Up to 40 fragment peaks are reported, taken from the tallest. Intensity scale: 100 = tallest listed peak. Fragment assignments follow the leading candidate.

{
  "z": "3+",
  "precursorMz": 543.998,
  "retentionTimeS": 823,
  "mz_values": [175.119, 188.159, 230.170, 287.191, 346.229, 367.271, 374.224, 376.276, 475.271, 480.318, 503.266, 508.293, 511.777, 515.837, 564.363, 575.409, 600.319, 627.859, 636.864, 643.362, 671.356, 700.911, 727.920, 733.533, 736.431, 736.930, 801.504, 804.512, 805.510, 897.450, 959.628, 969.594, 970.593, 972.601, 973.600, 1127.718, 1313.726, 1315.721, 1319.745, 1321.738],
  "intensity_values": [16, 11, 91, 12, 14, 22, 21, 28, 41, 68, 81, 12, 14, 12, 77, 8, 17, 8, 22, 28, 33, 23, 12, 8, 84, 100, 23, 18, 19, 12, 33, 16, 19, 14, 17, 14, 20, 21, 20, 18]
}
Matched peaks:
- 230.170: tag ion
- 503.266: b3
- 564.363: y6^2
- 480.318: y4^2
- 475.271: a3
- 959.628: y4
- 671.356: b5
- 376.276: y1
- 643.362: a5
- 367.271: y2^2
- 374.224: b2
- 600.319: b4
- 1127.718: y6
- 346.229: a2
- 287.191: b1
- 515.837: y5^2
- 897.450: b7
- 627.859: b8^2
- 733.533: y2
Rank 1: [TMT6plex]-GSEPAPEK[TMT6plex]K[TMT6plex]
Conf.: 0.99
Formula: C64[13C]12H127N14[15N]3O21; Monoisotopic mass: 1628.9706 Da; Protein match: Small ArfGAP2 (Smap2, A0A8J8XM71)

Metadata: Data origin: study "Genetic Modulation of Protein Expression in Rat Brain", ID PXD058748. The sample was obtained from Rattus norvegicus. Conditions of this sample: material: whole brain. Protease for the digest: trypsin. Setup: Orbitrap Fusion, HCD.